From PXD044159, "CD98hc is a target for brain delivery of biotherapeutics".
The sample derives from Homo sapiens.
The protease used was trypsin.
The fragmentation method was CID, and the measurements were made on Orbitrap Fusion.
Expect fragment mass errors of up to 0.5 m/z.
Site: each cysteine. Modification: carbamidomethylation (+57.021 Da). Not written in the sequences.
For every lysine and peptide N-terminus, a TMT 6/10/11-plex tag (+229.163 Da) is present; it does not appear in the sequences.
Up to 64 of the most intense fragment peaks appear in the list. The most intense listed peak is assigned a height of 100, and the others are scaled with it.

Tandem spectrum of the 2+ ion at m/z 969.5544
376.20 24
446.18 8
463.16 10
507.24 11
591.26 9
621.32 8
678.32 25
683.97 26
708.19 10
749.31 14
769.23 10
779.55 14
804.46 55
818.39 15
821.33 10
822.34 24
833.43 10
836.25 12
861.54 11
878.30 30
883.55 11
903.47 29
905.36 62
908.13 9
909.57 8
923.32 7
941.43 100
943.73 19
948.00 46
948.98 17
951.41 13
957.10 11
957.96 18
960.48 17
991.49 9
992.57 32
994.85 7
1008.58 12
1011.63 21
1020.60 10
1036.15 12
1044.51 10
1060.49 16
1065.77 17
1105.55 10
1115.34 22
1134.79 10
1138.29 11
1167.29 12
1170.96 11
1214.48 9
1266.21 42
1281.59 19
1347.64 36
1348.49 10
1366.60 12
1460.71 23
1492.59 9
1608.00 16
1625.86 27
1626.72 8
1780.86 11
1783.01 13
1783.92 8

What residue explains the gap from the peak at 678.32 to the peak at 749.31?
The gap equals 70.99 and corresponds to alanine (A), which has a residue mass of 71.04.

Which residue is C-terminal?
Lysine [K].

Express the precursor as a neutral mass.
The m/z less the proton mass (1.00728), all multiplied by 2, is 1937.094 Da.

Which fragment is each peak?
376.20: y1
463.16: y2
833.43: y5
1060.49: y7
1347.64: y10
1460.71: y11
804.46: y12++
678.32: b4
749.31: b5
878.30: b6
991.49: b7
1105.55: b8
446.18: y2-NH3
591.26: y3 or b3
960.48: prec-H2O++
1348.49: y10 isotope

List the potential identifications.
TFLSAELNLEQSK
Conf.: 99%
Not ruled out: none close

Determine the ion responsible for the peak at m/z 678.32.
The signal at m/z 678.32 is annotated b4: the first 4 residues (TFLS), charge 1+.

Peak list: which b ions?
b4, b5, b6, b7 and b8.

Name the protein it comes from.
SLIT-ROBO Rho GTPase-activating protein 2 (SRGAP2, O75044), residues 294 to 306 (not unique: other genes encoding it, 2).